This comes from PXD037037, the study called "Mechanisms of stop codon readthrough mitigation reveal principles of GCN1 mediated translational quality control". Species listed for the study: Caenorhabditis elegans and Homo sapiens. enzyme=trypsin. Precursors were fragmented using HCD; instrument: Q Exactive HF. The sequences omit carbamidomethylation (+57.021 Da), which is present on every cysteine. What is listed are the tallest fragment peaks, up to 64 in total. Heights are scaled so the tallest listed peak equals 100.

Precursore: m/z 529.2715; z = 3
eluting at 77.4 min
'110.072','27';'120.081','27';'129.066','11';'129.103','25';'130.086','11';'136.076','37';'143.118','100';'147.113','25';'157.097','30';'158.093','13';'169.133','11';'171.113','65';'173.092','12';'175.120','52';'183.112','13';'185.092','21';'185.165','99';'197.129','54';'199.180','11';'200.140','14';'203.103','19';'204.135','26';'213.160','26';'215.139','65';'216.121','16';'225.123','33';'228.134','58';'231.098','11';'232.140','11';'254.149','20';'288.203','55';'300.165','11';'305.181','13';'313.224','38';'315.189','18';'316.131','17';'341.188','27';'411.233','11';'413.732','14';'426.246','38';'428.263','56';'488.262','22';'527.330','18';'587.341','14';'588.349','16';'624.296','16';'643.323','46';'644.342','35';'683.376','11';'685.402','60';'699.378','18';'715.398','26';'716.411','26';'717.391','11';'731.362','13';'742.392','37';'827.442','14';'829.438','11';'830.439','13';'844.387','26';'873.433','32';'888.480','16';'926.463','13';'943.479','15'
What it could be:
- ELGLTENNAGVFHGK [firm, 99%]
Mods: none
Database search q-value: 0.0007
Source protein: Putative aldehyde dehydrogenase family 7 member A1 homolog (alh-9, P46562)
Residues: 34-48
Taxon: Caenorhabditis elegans
Neutral mass: 1584.793 Da
Fragment matches: 147.113 y(1) +K | 204.135 y(2) +G | 341.188 y(3) +H | 488.262 y(4) +F | 587.341 y(5) +V | 644.342 y(6) +G | 715.398 y(7) +A | 829.438 y(8) +N | 943.479 y(9) +N | 643.323 b(6) | 129.103 y(1)-H2O | 130.086 y(1)-NH3 | 926.463 y(9)-NH3 | 225.123 b(2)-H2O | 215.139 a(2) | 228.134 int(AGV) | 110.072 immonium H | 120.081 immonium F